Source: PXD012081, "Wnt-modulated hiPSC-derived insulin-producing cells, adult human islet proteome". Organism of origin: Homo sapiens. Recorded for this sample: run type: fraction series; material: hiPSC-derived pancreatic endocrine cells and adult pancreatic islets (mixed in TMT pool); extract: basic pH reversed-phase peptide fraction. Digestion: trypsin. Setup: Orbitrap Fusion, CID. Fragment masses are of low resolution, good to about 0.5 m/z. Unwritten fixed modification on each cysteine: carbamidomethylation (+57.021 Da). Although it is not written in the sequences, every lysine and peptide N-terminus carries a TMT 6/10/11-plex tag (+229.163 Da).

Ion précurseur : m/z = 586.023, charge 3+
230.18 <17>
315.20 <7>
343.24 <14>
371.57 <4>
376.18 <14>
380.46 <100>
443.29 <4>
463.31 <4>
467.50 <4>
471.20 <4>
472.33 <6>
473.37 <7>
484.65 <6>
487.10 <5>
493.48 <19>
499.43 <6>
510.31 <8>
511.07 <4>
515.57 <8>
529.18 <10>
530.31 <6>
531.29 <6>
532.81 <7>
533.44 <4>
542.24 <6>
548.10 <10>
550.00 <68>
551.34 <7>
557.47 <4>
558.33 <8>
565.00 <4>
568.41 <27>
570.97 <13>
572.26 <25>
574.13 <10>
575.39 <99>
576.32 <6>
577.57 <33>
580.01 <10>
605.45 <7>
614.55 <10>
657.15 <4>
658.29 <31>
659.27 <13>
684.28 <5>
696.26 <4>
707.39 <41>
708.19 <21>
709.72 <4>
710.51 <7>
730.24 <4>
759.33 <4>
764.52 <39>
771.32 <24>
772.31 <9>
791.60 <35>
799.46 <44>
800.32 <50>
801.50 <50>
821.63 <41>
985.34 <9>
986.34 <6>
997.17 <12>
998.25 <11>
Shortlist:
  IWEIPEGGLKR	99%
Cleavages seen: 6 of 10
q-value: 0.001
Species: Homo sapiens
Precursor neutral mass: 1755.047 Da
Order taken from the database: P5-E6, G7-K10
Fragment annotation: a_1 at 315.20, b_1 at 343.24, y_5(2+) at 380.46, y_7(2+) at 493.48, b_2 at 529.18, y_8(2+) at 550.00, precursor-H2O(3+) at 580.01, y_9(2+) at 614.55, b_3 at 658.29, b_3+i at 659.27, y_10(2+) at 707.39, y_5 at 759.33, b_4 at 771.32, b_4+i at 772.31, b_10(2+) at 791.60, y_7 at 985.34, y_7+i at 986.34